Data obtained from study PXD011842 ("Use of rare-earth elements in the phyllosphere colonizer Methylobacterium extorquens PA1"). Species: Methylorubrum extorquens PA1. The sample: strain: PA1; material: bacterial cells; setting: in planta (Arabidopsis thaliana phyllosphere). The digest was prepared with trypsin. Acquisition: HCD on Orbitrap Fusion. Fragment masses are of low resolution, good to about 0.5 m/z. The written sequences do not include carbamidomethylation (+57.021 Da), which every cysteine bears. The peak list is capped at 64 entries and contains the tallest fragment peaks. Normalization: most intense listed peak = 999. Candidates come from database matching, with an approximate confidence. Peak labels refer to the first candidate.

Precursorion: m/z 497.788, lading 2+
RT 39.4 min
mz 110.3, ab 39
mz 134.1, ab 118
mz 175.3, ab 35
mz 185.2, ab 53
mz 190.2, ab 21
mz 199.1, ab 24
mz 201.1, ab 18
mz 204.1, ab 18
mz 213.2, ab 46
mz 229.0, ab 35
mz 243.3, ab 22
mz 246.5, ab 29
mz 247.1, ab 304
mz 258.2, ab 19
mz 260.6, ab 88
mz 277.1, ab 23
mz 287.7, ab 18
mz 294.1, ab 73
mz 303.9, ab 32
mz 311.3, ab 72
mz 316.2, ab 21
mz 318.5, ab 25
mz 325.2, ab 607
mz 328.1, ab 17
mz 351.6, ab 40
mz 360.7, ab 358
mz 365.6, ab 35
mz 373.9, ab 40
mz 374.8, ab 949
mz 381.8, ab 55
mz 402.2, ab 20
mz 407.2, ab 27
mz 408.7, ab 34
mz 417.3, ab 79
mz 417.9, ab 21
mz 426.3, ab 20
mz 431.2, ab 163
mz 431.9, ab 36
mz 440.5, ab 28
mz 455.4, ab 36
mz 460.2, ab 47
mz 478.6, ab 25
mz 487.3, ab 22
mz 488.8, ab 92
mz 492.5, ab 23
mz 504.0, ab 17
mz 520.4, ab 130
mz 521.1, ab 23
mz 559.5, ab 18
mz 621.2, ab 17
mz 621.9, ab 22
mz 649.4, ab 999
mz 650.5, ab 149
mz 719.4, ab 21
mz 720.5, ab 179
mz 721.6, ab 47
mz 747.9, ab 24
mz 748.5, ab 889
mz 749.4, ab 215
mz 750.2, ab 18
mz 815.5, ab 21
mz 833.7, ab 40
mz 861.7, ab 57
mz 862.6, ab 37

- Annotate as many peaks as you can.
  134.1 y1 | 247.1 y2 | 260.6 b4++ | 277.1 b2-NH3 | 325.2 b5++ | 374.8 b6++ | 407.2 b3 | 431.2 b7++ | 488.8 parent-H2O++ | 520.4 b4 | 649.4 b5 | 650.5 b5 M+1 | 720.5 a6 | 748.5 b6 | 749.4 b6 M+1 | 861.7 b7 | 862.6 b7 M+1

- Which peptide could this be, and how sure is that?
  HRIIEVLD (0.99)

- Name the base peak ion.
  The annotation at m/z 649.4 is b5, which stands for the first 5 residues (HRIIE), charge 1+.

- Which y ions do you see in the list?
  y1 and y2.